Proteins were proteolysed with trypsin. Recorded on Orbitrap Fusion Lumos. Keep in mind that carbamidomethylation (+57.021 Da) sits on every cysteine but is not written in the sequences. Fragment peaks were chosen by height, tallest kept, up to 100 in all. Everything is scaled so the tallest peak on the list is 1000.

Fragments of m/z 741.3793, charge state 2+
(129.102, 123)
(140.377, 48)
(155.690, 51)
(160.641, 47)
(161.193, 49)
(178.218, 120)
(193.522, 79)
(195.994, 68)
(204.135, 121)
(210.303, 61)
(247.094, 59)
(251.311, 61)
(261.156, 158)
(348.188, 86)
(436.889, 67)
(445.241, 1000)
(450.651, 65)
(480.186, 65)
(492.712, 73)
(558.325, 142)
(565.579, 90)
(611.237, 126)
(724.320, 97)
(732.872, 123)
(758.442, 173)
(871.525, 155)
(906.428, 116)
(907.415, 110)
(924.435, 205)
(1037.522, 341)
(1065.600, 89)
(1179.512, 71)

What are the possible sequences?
{"GMNNGHITVIPSGGK": "very high, 99%"}

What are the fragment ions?
445.241 → y(5)
1037.522 → b(10)
924.435 → b(9)
758.442 → y(8)
261.156 → y(3)
871.525 → y(9)
558.325 → y(6)
611.237 → b(6)
129.102 → y(1)-18
732.872 → precursor-17(2+)
204.135 → y(2)
906.428 → b(9)-18
907.415 → b(9)-17
724.320 → b(7)
1065.600 → y(11)
348.188 → y(4)

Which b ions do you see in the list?
b6, b7, b9 and b10.

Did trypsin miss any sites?
It has none.